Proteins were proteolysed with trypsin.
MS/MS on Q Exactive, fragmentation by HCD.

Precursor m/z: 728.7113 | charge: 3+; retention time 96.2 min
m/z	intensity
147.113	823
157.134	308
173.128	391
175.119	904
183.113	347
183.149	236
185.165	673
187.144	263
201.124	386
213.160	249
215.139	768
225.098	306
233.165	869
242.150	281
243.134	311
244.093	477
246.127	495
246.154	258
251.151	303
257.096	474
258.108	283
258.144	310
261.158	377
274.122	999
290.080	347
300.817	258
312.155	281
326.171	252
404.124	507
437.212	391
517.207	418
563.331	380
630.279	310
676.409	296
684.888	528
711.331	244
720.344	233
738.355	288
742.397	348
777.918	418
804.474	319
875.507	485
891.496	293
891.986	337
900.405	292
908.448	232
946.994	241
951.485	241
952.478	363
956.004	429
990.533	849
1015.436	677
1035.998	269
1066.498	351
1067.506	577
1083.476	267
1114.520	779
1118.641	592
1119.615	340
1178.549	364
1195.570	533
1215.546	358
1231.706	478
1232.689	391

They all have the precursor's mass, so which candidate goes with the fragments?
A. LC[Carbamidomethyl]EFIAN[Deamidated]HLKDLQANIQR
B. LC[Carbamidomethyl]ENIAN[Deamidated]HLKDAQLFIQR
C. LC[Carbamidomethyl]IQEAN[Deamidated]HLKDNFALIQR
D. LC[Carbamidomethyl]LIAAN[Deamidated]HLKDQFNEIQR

B, that is, LC[Carbamidomethyl]ENIAN[Deamidated]HLKDAQLFIQR. Count the b and y ions that match: 4 for A, 17 for B, 3 for C and 3 for D.

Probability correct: 98%
Peaks accounted for: y1 = 175.119 | y4 = 563.331 | y5 = 676.409 | y6 = 804.474 | y7 = 875.507 | y8 = 990.533 | y9 = 1118.641 | y10 = 1231.706 | y11²⁺ = 684.888 | y12²⁺ = 742.397 | y13²⁺ = 777.918 | y15²⁺ = 891.496 | y16²⁺ = 956.004 | b2 = 274.122 | b4 = 517.207 | b5 = 630.279 | b9 = 1066.498 | y16-H2O²⁺ = 946.994 | a2 = 246.127 | internal C[Carbamidomethyl]EN = 404.124 | internal IAN[Deamidated]H = 437.212